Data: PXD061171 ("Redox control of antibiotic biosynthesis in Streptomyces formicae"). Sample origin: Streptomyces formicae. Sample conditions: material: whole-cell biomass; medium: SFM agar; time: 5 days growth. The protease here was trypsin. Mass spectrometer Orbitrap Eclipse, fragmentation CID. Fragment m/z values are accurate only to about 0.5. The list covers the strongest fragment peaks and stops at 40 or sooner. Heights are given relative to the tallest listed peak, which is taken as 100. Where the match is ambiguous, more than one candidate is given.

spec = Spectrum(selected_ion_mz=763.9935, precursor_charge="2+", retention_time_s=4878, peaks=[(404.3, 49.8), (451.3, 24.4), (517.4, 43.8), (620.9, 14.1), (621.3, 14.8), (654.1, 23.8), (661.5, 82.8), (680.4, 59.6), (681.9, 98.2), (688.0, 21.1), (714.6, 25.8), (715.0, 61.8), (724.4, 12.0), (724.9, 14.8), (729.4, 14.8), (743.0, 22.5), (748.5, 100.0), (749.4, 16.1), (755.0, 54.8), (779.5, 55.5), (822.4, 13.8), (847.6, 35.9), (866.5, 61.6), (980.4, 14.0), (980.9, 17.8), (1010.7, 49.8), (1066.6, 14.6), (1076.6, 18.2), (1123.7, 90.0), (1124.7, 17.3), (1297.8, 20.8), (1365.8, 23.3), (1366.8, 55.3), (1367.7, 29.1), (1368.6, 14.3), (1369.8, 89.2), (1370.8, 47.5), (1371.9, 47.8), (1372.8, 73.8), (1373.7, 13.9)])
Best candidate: (tmtpro)-VLYVSPLK(tmtpro)
Match probability: 99%
Modifications: a TMTpro tag on the N-terminus and a TMTpro tag on K8; Chemical formula: C61[13C]14H125N11[15N]4O17; Theoretical neutral mass: 1525.9729 Da; Precursor mass error: -0.3 ppm; Matched intensity: 49%; Bond coverage: 6 of 7; Residues the ladder does not order: P6-L7
Peak assignments: y1 (451.3) | y3 (661.5) | y4 (748.5) | y5 (847.6) | y6 (1010.7) | y7 (1123.7) | b1 (404.3) | b2 (517.4) | b3 (680.4) | b4 (779.5) | b5 (866.5) | b7 (1076.6) | p-H2O²⁺ (755.0) | y4 M+1 (749.4) | y7 M+1 (1124.7)